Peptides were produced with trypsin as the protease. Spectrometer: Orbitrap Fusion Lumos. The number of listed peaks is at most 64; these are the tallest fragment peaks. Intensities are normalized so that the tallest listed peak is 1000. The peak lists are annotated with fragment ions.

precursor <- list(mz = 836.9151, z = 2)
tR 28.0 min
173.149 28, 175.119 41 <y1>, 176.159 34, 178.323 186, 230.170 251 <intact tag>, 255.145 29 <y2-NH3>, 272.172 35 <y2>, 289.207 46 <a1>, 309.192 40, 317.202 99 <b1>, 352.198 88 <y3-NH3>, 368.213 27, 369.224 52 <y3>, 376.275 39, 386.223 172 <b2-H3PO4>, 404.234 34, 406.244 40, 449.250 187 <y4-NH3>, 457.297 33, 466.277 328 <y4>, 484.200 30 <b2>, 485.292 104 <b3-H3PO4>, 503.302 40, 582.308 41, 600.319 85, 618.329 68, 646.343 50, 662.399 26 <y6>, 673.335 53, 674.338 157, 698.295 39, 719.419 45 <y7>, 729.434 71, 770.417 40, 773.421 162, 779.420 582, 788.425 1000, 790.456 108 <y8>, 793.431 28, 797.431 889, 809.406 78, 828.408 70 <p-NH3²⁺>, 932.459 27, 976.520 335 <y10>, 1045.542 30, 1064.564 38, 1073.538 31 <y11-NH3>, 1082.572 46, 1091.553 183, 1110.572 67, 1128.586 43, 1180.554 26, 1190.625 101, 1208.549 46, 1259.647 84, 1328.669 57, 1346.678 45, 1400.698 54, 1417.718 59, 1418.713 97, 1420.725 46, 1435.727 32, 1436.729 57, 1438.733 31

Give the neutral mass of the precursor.
The expression (m/z − 1.00728) × 2 evaluates to 1671.816 Da.

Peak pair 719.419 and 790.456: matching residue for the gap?
Difference 71.037, in line with alanine (A) (residue mass 71.037).

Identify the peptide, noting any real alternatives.
[TMT6plex]-SS[Phospho]VNGEAGPVPPPR
Assignment confidence: 95%